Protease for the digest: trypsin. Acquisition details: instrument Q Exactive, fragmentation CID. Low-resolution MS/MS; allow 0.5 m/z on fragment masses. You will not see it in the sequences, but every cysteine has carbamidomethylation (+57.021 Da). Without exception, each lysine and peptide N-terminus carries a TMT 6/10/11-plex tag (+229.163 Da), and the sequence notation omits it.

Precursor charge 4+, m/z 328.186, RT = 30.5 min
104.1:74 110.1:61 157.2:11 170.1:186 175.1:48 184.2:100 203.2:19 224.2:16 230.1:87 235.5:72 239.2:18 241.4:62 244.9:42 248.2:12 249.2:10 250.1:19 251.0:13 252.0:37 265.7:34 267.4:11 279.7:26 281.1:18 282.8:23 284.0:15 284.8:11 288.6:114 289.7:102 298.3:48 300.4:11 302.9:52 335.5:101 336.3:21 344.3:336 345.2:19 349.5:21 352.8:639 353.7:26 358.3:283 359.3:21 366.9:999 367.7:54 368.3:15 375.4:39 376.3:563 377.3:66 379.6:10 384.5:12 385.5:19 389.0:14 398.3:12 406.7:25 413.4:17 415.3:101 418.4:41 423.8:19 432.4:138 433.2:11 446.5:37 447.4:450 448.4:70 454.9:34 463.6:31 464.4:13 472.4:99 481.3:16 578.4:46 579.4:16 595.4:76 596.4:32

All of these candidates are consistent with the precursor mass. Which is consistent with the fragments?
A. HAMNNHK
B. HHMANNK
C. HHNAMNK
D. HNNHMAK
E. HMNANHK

Which one? D, HNNHMAK. The b and y ion matches total 6 for A, 6 for B, 6 for C, 18 for D and 7 for E.

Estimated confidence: firm, 99%
Explained peaks:
| m/z | ion |
|---|---|
| 366.9 | b(4)++ |
| 376.3 | y(1) |
| 447.4 | y(2) |
| 432.4 | b(5)++ |
| 288.6 | b(5)+++ |
| 415.3 | y(5)++ |
| 184.2 | b(1)++ |
| 472.4 | y(6)++ |
| 595.4 | b(3) |
| 104.1 | imm(M) |
| 448.4 | y(2) M+1 |
| 377.3 | y(1) M+1 |
| 110.1 | imm(H) |
| 596.4 | b(3) M+1 |